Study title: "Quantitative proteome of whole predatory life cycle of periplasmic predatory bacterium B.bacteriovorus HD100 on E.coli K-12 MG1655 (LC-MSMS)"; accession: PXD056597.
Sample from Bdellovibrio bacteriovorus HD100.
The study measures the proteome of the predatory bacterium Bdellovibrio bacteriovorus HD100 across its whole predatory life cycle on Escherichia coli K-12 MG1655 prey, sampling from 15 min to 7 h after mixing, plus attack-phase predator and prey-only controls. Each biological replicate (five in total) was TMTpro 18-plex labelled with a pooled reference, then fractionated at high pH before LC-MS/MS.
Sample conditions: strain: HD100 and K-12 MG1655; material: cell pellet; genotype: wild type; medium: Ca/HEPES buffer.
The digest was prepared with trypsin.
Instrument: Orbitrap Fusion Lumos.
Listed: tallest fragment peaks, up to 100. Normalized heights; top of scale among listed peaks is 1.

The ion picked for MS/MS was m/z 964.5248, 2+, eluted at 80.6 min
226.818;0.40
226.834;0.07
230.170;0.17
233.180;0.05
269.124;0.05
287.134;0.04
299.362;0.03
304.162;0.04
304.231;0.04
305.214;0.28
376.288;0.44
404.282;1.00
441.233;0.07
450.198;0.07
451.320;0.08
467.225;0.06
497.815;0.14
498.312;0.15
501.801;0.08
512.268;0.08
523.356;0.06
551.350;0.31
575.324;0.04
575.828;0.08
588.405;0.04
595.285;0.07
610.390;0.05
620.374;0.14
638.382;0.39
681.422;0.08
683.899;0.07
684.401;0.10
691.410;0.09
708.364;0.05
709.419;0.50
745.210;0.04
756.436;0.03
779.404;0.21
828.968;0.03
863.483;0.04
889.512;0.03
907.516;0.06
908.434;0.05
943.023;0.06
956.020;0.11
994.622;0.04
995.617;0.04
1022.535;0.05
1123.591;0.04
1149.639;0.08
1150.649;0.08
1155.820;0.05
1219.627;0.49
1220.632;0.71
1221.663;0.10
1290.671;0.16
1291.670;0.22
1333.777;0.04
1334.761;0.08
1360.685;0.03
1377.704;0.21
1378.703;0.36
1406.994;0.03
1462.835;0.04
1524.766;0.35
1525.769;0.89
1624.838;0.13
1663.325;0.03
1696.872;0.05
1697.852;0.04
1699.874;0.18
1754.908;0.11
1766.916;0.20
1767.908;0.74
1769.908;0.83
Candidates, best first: {"[TMTpro]-VFSAPTLEAIQYER": 0.99}
Mods: a TMTpro tag on the N-terminus
Formula: C82[13C]7H139N19[15N]2O26
Error: -1.3 ppm
Intensity explained: 53%
Bond coverage: 11 of 13
Protein: Transcriptional regulator (dctD, Q6MJ90)
Protein's organism: Bdellovibrio bacteriovorus
Neutral mass: 1927.035 Da
Residues the ladder does not order: P5-T6, E13-R14
Fragment matches: 304.162 (y2); 467.225 (y3); 595.285 (y4); 708.364 (y5); 779.404 (y6); 908.434 (y7); 1219.627 (y10); 1290.671 (y11); 1377.704 (y12); 1524.766 (y13); 404.282 (b1); 551.350 (b2); 638.382 (b3); 709.419 (b4); 907.516 (b6); 1149.639 (b8); 1333.777 (b10); 287.134 (y2-NH3); 450.198 (y3-NH3); 1360.685 (y12-NH3); 620.374 (b3-H2O); 691.410 (b4-H2O); 889.512 (b6-H2O); 376.288 (a1); 523.356 (a2); 610.390 (a3); 681.422 (a4); 956.020 (p-NH3(2+)); 441.233 (internal PTLE); 512.268 (internal PTLEA); 305.214 (cleaved tag); 1150.649 (b8 M+1); 1220.632 (y10 M+1); 1291.670 (y11 M+1)